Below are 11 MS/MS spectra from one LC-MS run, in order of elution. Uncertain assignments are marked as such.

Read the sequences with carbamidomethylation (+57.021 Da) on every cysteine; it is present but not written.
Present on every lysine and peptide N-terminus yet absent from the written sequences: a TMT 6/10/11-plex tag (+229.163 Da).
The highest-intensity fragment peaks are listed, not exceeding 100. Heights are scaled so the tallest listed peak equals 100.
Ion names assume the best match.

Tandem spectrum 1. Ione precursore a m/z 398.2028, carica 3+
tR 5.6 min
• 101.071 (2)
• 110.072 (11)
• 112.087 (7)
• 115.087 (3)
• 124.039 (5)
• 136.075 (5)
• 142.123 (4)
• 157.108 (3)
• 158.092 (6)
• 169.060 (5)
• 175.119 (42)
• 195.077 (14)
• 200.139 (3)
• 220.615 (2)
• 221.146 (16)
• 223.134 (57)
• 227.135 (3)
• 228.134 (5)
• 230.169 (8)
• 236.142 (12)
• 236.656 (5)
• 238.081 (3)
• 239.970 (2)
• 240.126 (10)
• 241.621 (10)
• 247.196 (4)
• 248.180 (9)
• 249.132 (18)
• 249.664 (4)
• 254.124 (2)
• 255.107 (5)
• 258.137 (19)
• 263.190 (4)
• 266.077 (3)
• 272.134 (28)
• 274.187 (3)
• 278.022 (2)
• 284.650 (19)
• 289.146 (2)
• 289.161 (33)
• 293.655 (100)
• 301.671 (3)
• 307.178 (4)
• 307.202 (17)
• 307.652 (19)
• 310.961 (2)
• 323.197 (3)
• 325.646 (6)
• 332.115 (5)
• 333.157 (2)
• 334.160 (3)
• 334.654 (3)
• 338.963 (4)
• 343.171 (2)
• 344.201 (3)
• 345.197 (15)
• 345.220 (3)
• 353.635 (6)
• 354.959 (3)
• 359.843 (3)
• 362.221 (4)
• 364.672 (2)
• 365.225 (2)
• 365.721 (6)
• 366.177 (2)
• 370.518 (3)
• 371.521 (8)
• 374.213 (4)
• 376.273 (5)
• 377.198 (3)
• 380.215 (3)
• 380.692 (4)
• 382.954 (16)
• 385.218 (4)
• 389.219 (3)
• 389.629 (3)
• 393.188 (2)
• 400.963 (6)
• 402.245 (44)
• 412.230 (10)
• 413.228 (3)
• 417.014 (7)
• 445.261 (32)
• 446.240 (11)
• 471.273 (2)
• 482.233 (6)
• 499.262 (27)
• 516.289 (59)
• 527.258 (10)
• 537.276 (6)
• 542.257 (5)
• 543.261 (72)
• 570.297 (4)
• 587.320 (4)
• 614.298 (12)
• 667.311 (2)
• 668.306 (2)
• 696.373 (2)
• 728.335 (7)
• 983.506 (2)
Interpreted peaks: no assignments
Sequence: no reliable match
Measured neutral mass: 1191.587 Da

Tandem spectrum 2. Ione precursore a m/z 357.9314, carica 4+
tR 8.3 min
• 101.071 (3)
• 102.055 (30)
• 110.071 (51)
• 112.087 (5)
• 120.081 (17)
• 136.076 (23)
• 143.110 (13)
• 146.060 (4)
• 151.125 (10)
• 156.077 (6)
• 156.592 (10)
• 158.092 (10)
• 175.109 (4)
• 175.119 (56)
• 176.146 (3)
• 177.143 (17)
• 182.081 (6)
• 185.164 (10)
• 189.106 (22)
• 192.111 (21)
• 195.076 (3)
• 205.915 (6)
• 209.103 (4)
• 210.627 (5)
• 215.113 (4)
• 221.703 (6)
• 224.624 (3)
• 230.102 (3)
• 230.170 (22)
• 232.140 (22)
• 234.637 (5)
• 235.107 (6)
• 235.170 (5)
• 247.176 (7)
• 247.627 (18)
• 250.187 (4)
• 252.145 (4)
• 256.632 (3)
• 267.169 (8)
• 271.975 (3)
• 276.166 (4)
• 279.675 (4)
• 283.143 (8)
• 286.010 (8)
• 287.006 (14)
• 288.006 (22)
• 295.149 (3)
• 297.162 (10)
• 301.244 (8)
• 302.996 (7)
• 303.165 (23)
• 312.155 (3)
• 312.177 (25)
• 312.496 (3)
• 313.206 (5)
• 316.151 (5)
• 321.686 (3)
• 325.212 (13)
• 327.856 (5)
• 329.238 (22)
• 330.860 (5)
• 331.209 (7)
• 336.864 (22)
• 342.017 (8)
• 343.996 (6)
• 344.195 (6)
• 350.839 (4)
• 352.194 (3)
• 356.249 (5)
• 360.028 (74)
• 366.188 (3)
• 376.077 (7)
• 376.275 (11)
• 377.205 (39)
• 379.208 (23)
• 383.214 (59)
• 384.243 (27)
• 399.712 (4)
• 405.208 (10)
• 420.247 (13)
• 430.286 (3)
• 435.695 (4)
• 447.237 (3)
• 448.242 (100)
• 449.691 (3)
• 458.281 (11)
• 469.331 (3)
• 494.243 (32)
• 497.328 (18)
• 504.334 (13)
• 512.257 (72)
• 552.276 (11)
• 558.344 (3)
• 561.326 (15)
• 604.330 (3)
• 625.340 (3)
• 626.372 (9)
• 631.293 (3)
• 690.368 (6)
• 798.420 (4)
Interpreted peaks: no assignments
Sequence: no reliable match
Measured neutral mass: 1427.696 Da
Part of the spectrum fits: M(ox)ALEAHR, charge 3, m/z 358.20; its peaks: y1 at 175.119 | y2 at 312.177 | y3 at 383.214 | b2 at 448.242 | y4 at 512.257 | b3 at 561.326 | y5 at 625.340 | b4 at 690.368

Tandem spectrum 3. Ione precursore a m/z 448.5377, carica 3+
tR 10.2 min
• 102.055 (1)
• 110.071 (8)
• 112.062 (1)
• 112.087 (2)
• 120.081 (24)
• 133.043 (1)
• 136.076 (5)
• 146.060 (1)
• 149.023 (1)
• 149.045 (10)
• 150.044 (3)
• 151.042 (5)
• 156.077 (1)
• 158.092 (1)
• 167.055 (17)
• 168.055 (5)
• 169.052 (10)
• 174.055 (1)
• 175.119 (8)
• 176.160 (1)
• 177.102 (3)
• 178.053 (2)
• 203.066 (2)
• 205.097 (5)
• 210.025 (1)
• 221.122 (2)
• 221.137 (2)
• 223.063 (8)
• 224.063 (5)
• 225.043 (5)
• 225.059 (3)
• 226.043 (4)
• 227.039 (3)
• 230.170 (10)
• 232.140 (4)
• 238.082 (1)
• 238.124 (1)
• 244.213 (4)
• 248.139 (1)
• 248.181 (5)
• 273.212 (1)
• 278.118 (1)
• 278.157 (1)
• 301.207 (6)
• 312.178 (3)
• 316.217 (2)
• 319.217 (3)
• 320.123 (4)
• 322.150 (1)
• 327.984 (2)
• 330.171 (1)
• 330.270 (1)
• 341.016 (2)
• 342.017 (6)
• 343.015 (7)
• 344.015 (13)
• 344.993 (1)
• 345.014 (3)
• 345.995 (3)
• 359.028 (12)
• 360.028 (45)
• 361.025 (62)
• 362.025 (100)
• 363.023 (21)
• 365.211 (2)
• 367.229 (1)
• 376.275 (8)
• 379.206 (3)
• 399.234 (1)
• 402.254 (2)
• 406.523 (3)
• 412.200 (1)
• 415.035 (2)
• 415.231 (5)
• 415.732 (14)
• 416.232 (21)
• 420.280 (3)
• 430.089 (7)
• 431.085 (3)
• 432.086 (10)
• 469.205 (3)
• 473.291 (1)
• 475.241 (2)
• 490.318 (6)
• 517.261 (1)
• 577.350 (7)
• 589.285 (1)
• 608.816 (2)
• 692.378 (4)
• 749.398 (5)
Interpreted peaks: no assignments
Sequence: not identified
Measured neutral mass: 1342.591 Da

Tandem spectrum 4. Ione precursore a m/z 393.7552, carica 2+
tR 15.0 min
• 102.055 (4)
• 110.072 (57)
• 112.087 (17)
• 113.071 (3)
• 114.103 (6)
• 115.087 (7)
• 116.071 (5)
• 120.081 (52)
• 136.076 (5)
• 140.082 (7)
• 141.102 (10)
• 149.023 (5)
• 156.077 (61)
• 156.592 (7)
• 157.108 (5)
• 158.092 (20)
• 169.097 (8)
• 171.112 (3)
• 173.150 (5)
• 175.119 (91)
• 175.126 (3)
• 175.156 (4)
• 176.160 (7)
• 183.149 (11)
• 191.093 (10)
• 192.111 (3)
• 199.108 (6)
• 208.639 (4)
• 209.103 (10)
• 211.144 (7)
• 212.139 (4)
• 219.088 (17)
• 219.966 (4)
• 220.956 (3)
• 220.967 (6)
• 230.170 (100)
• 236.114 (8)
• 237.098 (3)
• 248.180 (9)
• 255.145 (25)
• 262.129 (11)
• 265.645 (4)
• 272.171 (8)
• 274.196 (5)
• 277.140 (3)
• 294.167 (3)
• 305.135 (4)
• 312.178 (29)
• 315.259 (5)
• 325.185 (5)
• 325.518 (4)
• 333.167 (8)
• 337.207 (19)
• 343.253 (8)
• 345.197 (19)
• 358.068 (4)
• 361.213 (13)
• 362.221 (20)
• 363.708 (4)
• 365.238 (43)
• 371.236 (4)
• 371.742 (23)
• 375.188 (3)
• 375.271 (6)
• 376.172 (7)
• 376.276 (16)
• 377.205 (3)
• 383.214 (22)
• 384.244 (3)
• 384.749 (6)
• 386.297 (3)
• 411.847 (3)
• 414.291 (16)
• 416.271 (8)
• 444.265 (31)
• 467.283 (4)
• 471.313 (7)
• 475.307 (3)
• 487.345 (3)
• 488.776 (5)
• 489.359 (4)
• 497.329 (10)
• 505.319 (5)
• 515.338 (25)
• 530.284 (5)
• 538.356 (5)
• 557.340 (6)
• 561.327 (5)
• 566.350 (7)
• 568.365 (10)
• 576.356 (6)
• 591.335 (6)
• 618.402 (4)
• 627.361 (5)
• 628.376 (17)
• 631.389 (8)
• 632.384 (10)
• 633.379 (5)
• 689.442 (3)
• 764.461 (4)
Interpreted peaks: no assignments
Sequence: no peptide assigned
Measured neutral mass: 785.496 Da

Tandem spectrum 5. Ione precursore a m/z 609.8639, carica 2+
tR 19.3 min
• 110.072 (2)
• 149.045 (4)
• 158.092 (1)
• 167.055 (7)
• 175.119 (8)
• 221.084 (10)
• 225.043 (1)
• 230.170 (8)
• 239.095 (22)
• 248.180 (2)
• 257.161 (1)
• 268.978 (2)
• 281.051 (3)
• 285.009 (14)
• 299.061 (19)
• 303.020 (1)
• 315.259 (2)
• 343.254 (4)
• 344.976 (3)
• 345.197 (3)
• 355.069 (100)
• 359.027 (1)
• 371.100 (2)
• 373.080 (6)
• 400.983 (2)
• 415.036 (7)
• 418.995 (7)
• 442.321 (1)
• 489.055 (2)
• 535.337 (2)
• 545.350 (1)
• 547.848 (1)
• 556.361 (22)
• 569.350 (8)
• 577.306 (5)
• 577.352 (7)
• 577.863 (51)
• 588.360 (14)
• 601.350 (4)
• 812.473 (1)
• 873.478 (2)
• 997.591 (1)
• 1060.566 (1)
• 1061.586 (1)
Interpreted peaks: no assignments
Sequence: unidentified
Measured neutral mass: 1217.713 Da

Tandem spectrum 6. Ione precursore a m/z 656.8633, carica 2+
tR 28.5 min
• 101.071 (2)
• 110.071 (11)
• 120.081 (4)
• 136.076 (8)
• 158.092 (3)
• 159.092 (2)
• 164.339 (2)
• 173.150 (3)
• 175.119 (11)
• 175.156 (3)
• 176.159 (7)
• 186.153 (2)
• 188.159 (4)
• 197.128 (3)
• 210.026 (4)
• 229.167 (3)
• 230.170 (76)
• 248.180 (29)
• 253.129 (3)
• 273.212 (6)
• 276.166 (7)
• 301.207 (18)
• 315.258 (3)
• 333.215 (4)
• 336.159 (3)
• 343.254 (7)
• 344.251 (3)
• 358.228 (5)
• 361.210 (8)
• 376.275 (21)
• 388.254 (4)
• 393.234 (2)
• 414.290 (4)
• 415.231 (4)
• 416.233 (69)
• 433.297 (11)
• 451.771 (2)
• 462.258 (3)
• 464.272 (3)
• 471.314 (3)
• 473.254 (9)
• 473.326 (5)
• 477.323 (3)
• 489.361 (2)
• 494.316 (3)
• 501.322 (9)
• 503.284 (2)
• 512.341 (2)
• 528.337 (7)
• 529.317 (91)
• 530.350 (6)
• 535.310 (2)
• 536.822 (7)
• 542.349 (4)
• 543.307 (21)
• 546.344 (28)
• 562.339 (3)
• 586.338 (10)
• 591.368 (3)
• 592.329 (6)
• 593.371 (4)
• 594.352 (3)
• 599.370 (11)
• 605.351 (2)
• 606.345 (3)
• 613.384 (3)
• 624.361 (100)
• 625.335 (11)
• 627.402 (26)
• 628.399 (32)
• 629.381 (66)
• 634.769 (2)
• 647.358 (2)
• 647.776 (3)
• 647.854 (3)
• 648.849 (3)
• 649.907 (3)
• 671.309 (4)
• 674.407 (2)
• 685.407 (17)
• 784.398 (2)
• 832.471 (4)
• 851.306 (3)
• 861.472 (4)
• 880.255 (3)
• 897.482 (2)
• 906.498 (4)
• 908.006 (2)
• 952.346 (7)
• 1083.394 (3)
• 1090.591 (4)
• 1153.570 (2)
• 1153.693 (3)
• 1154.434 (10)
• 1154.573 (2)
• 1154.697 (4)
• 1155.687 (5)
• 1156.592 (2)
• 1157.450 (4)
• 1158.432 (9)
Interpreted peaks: no assignments
Sequence: no reliable match
Measured neutral mass: 1311.712 Da

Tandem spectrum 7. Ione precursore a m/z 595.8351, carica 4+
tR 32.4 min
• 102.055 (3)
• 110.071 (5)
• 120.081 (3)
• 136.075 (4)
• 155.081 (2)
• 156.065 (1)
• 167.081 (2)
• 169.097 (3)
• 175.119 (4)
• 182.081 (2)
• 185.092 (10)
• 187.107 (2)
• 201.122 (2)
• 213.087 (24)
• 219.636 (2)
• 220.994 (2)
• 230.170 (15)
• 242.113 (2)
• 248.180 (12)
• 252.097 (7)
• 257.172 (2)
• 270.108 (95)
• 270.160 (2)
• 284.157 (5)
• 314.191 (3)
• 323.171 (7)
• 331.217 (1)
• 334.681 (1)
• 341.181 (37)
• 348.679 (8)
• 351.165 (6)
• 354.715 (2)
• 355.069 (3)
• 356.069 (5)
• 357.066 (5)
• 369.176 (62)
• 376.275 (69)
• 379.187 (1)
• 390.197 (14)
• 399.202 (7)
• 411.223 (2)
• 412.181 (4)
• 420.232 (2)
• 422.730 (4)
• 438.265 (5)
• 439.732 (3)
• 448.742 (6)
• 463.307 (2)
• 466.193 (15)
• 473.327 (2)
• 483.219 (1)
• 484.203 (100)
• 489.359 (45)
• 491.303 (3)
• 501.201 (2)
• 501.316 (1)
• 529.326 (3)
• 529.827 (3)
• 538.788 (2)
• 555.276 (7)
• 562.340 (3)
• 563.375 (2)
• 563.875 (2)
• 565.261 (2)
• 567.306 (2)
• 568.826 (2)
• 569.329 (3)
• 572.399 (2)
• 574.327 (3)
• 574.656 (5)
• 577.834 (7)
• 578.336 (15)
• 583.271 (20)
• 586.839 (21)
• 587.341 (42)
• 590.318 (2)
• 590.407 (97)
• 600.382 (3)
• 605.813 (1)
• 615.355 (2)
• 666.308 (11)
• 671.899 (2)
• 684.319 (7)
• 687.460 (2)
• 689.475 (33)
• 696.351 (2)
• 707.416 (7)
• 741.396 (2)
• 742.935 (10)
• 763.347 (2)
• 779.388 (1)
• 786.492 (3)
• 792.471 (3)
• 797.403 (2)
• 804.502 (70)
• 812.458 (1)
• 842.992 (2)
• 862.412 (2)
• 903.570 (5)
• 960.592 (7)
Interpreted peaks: no assignments
Sequence: no confident match
Measured neutral mass: 2379.311 Da

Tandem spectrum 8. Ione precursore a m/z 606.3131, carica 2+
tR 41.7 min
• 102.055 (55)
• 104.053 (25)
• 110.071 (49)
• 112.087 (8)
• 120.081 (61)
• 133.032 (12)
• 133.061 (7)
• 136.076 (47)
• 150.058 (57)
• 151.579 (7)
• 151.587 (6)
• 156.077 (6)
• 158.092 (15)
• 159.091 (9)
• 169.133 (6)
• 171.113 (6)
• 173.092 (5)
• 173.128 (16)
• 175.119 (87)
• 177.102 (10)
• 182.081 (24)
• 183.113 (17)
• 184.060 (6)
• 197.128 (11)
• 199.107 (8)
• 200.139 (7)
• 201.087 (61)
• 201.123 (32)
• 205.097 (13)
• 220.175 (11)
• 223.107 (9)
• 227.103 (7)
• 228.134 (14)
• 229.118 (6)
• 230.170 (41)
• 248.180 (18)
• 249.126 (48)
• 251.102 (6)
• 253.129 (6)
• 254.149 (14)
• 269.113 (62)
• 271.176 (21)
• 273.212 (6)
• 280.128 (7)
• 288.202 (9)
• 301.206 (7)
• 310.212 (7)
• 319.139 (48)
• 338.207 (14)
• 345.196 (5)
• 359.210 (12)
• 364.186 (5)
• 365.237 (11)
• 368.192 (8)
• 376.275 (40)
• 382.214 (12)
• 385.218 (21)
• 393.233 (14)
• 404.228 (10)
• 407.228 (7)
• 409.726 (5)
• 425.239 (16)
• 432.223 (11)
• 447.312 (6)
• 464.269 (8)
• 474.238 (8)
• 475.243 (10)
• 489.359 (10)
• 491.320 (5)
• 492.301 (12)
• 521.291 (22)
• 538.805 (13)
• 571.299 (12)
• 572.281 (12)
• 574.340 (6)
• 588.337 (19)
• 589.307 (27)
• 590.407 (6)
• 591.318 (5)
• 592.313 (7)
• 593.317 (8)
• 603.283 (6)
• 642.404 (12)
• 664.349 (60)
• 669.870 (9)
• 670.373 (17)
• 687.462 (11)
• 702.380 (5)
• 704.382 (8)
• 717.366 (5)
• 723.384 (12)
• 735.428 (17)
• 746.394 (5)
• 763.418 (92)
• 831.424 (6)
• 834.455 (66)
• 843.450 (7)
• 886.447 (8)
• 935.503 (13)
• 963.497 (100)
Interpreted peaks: no assignments
Sequence: unknown
Measured neutral mass: 1210.612 Da

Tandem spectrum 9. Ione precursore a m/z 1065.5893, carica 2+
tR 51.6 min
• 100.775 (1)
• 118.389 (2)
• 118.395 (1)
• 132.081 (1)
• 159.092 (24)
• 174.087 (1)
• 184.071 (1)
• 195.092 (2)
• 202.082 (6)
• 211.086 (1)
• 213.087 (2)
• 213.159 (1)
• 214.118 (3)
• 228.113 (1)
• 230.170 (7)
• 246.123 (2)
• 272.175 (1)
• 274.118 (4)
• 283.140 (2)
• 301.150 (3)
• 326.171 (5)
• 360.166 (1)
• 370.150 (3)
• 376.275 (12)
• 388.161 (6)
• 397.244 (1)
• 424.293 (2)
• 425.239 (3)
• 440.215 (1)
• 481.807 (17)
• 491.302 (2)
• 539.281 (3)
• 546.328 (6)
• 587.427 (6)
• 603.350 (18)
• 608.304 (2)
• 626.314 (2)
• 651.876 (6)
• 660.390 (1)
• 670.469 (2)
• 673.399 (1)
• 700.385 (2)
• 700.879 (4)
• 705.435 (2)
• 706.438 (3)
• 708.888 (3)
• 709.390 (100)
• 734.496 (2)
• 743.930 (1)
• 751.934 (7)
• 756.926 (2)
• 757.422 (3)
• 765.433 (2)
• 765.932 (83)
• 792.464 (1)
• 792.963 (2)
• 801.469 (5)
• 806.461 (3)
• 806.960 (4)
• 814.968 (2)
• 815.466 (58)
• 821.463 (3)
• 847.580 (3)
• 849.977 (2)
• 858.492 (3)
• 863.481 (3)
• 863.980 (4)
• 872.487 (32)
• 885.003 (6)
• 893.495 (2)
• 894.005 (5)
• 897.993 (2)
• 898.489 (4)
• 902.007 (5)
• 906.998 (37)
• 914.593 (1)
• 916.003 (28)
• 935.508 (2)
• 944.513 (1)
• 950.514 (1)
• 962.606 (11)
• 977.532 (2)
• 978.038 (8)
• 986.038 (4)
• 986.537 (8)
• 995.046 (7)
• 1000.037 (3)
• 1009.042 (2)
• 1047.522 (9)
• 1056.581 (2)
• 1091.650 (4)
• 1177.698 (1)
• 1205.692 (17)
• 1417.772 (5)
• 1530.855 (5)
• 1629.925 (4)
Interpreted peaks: no assignments
Sequence: unknown
Measured neutral mass: 2129.164 Da

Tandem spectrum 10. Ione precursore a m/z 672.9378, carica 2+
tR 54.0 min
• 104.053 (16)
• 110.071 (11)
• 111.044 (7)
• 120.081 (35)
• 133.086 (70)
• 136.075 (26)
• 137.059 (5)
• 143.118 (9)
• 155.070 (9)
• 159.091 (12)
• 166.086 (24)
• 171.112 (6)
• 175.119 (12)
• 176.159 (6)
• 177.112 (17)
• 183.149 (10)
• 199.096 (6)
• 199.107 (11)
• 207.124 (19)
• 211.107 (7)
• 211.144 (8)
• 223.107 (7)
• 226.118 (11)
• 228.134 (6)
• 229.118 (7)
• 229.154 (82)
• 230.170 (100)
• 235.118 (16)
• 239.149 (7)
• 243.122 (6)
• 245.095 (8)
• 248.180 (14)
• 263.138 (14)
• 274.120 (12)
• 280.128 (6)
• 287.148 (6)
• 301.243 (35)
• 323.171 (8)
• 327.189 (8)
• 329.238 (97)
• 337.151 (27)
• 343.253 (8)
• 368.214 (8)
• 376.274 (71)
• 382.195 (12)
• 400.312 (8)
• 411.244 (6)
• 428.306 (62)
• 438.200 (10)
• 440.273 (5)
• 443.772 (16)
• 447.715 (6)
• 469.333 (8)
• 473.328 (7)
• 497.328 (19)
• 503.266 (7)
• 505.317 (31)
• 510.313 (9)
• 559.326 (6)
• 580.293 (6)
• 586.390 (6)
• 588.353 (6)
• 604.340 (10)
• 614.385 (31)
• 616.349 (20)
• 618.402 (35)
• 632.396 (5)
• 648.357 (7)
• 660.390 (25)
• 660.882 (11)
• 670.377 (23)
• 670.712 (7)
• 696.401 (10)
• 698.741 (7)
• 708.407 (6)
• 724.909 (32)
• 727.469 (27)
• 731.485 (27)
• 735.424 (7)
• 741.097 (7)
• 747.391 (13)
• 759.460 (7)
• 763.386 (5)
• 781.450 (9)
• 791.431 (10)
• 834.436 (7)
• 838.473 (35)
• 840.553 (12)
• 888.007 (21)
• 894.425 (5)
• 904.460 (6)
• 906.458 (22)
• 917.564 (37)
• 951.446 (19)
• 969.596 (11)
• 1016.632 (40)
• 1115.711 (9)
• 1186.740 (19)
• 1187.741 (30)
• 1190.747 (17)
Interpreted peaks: no assignments
Sequence: no peptide assigned
Measured neutral mass: 1343.861 Da

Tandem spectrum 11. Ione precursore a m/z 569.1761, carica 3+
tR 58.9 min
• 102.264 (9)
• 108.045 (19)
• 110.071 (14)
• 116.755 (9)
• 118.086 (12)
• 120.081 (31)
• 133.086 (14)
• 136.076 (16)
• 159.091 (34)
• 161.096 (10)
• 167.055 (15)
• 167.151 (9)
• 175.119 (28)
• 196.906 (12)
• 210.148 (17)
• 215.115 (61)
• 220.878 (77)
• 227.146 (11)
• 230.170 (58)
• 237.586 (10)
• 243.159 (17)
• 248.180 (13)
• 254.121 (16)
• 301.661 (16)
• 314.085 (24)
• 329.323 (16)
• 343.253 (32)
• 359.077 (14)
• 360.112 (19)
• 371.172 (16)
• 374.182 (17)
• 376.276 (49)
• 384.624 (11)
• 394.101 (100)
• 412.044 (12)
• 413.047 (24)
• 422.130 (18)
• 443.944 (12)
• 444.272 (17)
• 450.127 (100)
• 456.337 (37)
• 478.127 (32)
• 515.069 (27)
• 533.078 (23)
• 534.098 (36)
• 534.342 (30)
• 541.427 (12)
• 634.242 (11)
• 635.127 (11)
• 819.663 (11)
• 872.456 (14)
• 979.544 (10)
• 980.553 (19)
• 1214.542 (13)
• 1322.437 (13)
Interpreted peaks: no assignments
Sequence: no peptide assigned
Measured neutral mass: 1704.506 Da

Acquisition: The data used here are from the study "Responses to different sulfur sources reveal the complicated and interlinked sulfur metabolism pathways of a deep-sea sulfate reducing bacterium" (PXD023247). In terms of species, the sample is from Oceanidesulfovibrio marinus. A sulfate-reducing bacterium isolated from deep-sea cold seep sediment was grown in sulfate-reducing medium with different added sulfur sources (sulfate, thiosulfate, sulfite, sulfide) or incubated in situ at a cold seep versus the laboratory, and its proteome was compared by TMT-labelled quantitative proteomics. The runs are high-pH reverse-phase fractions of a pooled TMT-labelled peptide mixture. Conditions of this sample: run type: fraction series; strain: CS1; material: cells. Proteolytic enzyme: trypsin. MS2 spectra: HCD, acquired on Q Exactive Plus.